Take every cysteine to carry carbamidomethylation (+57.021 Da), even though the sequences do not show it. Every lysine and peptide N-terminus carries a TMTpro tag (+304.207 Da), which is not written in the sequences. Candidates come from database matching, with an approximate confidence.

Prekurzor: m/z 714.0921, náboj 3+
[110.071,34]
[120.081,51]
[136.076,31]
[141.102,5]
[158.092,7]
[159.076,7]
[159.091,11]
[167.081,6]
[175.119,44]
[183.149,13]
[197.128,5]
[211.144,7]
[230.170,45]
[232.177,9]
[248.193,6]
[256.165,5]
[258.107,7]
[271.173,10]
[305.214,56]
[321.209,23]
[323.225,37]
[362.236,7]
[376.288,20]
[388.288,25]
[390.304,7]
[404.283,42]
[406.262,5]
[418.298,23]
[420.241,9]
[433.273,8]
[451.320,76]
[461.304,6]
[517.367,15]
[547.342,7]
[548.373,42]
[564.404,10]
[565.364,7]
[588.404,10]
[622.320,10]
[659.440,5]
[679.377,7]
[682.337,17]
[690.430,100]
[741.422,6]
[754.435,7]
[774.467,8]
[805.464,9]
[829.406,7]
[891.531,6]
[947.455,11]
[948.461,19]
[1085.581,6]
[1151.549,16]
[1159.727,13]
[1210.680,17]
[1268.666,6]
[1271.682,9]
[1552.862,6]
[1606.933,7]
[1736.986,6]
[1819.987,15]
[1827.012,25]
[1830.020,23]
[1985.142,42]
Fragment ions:
m/z 120.08: Imm-F
m/z 158.09: y1-17
m/z 175.12: y1
m/z 256.17: IAA internal
m/z 258.11: AAD internal
m/z 271.17: y2-17
m/z 305.21: intact tag
m/z 376.29: a1
m/z 404.28: b1
m/z 517.37: b2
m/z 588.40: b3
m/z 659.44: b4
m/z 690.43: y6
m/z 741.42: y10^2+
m/z 754.44: b9^2+
m/z 774.47: b5
m/z 805.46: y7
m/z 1552.86: y11
m/z 1606.93: b10
m/z 1736.99: y13
Potential peptides:
* VIAADEKDGVVFIR (very strong)
Elemental formula: C85[13C]14H164N20[15N]4O27
Calculated mass: 2139.2549 Da
Intensity explained: 37%
Cleavages seen: 10 of 13
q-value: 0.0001
From protein: Dermatan-sulfate epimerase (Dse, Q8BLI4)
Residues the ladder does not order: E6-K7, V11-I13

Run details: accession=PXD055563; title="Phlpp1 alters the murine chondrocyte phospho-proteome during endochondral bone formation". Sample organism: Mus musculus. Sample details: material: chondrocytes; extract: total protein (unenriched); fraction: 08. Proteolysis: trypsin. Spectra were acquired on Orbitrap Fusion Lumos.